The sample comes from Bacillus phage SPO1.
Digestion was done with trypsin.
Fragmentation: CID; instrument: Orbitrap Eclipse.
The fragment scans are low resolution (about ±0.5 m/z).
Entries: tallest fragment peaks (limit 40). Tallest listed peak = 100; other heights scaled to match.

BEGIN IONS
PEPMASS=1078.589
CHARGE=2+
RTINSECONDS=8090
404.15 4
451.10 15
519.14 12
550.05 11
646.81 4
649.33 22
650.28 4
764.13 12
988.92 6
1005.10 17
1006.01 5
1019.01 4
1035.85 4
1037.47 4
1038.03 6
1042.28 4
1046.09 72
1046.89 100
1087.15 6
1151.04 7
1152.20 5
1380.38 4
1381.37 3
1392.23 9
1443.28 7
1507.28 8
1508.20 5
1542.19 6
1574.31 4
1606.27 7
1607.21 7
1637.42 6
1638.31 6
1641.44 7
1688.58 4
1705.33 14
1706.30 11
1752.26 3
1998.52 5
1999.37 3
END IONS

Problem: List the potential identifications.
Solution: [TMTpro]-VDQEM[Oxidation]LDQIDVVK[TMTpro]
Confidence in the match: almost certain, 99%
Other candidates: none found

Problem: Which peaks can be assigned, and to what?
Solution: 404.15 -> b1, 451.10 -> y1, 519.14 -> b2, 550.05 -> y2, 649.33 -> y3, 650.28 -> y3 isotope, 764.13 -> y4, 1392.23 -> b9, 1507.28 -> b10, 1508.20 -> b10 isotope, 1688.58 -> b12-17

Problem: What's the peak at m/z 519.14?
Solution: Identity of m/z 519.14: b2 - the first 2 residues (VD), charge 1+.

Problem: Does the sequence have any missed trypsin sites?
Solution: No missed cleavages.

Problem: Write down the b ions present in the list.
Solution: b1, b2, b9 and b10.

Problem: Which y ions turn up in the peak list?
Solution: y1, y2, y3 and y4.